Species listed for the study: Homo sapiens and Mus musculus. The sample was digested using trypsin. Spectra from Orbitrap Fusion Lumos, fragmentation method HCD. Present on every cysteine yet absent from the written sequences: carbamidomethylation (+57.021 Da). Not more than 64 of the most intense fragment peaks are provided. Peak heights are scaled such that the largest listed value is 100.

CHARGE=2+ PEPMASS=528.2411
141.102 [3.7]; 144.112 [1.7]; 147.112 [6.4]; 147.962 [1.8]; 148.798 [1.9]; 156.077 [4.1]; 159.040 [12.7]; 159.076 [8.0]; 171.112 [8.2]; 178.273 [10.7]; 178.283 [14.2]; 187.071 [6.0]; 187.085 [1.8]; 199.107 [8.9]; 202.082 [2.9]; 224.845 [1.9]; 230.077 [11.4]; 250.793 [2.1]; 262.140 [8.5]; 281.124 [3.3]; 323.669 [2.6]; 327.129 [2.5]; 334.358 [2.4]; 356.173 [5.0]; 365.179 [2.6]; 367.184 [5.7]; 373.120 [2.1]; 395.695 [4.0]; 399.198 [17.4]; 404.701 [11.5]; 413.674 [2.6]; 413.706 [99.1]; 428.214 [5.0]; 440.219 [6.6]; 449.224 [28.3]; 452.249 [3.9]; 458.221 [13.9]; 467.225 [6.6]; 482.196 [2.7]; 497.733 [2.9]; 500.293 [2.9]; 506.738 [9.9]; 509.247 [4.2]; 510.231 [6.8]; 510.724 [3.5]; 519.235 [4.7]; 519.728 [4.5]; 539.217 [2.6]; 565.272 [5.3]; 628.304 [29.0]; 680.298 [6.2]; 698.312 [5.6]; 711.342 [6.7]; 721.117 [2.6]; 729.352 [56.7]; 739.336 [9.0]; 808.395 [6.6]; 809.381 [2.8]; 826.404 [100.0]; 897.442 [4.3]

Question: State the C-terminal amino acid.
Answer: Lysine (K)

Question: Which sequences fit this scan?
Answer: (carb)-DAPTTQHDK [fairly confident]

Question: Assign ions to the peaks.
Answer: 147.11 = y1 +K | 262.14 = y2 +D | 399.20 = y3 +H | 628.30 = y5 +TQ | 729.35 = y6 +T | 365.18 = y6 2+ | 826.40 = y7 +P | 413.71 = y7 2+ | 897.44 = y8 +A | 449.22 = y8 2+ | 159.04 = b1 +(carb)-D | 230.08 = b2 +A | 327.13 = b3 +P | 509.25 = y4-H2O | 510.23 = y4-NH3 | 711.34 = y6-H2O | 356.17 = y6-H2O 2+ | 808.40 = y7-H2O | 809.38 = y7-NH3 | 404.70 = y7-H2O 2+ | 440.22 = y8-H2O 2+ | 202.08 = a2 | 519.24 = precursor-H2O 2+ | 519.73 = precursor-NH3 2+ | 171.11 = internal PT-CO | 199.11 = internal PT | 428.21 = internal PTTQ | 482.20 = internal TQHD | 565.27 = internal PTTQH | 680.30 = internal PTTQHD